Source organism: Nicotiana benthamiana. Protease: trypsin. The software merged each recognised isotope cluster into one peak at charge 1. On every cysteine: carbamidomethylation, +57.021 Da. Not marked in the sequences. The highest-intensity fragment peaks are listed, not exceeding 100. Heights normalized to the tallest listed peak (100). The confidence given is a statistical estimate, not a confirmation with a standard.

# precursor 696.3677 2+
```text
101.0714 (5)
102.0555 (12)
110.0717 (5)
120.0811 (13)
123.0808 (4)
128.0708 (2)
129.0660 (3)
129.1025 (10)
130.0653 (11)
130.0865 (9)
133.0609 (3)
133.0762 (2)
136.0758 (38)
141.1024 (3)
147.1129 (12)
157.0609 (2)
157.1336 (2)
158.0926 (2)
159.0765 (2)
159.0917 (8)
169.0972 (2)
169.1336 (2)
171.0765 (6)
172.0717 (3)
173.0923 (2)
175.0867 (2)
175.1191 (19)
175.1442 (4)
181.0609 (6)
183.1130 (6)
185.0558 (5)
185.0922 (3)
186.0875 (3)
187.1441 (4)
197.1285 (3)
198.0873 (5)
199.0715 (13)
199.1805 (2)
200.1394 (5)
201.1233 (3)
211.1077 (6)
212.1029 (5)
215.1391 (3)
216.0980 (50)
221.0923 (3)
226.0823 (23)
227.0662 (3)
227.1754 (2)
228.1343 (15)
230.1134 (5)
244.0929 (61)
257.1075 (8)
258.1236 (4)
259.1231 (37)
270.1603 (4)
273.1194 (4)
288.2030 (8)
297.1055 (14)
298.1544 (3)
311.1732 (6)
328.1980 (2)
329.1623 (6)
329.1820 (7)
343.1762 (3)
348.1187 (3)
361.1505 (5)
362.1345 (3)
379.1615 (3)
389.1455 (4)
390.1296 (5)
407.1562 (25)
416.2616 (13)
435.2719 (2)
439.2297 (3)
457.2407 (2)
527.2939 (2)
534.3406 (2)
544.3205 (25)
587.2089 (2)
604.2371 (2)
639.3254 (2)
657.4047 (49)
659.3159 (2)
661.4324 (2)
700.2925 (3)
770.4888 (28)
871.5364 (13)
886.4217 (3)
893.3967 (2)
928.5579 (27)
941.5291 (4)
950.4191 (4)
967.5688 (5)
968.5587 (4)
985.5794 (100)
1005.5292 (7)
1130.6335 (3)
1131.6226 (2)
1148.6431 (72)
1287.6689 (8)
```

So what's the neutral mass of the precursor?
Evaluating 2 × (m/z − 1.00728) gives 1390.721 Da.

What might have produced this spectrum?
1) NEYGGTILQQLR, confident

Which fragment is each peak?
101.07 → immonium Q
102.06 → immonium E
136.08 → immonium Y
158.09 → y1-17
159.08 → int(GT)
175.12 → y1
187.14 → int(TI-28)
197.13 → int(TI-18)
199.18 → int(IL-28)
215.14 → int(TI)
216.10 → a2
221.09 → int(YG)
226.08 → b2-18
227.07 → b2-17
227.18 → int(IL)
244.09 → b2
288.20 → y2
329.18 → int(GGTI)
379.16 → a3
389.15 → b3-18
390.13 → b3-17
407.16 → b3
416.26 → y3
527.29 → y4-17
544.32 → y4
604.24 → b6-18
657.40 → y5
770.49 → y6
871.54 → y7
928.56 → y8
967.57 → y9-18
968.56 → y9-17
985.58 → y9
1130.63 → y10-18
1131.62 → y10-17
1148.64 → y10

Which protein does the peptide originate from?
Valine--tRNA ligase, mitochondrial (LOC104230233, A0A1U7X342, Nicotiana sylvestris), residues 226 to 237 (not unique: other genes encoding it, 2).

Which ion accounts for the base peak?
The ion y9 gives the peak at m/z 985.5794; it corresponds to the last 9 residues (GGTILQQLR), charge 1+.

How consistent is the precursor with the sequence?
+0.3 ppm, based on a calculated m/z of 696.3675.

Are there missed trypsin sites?
No.